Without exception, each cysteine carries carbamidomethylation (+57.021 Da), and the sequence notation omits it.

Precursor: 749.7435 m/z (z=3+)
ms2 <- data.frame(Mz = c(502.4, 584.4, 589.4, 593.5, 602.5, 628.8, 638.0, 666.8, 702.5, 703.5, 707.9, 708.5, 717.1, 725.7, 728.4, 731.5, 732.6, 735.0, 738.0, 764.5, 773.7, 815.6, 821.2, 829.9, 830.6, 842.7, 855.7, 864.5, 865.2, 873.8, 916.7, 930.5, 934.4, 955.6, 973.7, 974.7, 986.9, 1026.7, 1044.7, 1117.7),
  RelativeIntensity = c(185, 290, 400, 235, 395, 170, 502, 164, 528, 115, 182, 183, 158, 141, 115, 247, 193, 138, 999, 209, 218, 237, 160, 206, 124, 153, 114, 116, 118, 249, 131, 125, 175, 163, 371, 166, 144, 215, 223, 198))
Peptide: ETGSLRSPDFIAGTLLSLLEK (confidence 99%)
Modified residues: none; Formula: C100H167N25O33; Error: -3.2 ppm; Share of listed intensity explained: 60%; Bonds covered: 9 of 20; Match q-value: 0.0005; From protein: Benzil reductase ((S)-benzoin forming) (yueD, O32099); Observed mass: 2246.209 Da; Residues the ladder does not order: E1-S7, P8-I11, E20-K21
Ion assignments:
ion	m/z
y4	502.4
y5 +S	589.4
y6 +L	702.5
y7 +L	815.6
y8 +T	916.7
y9 +G	973.7
y10 +A	1044.7
b7	731.5
b11^2+	602.5
b12^2+ +A	638.0
b14^2+ +GT	717.1
b15^2+ +L	773.7
b16^2+ +L	829.9
b17^2+ +S	873.8
b19^2+ +LL	986.9
y9-H2O	955.6
y10-H2O	1026.7
b11-H2O^2+	593.5
b12-H2O^2+	628.8
b15-H2O^2+	764.5
y6 13C	703.5
y9 13C	974.7

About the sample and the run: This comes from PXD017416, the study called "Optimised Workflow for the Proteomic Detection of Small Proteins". Taxonomy: Bacillus subtilis subsp. subtilis str. 168. Digestion protease: trypsin. Fragment ions were generated by CID. The fragment scans are low resolution (about ±0.5 m/z).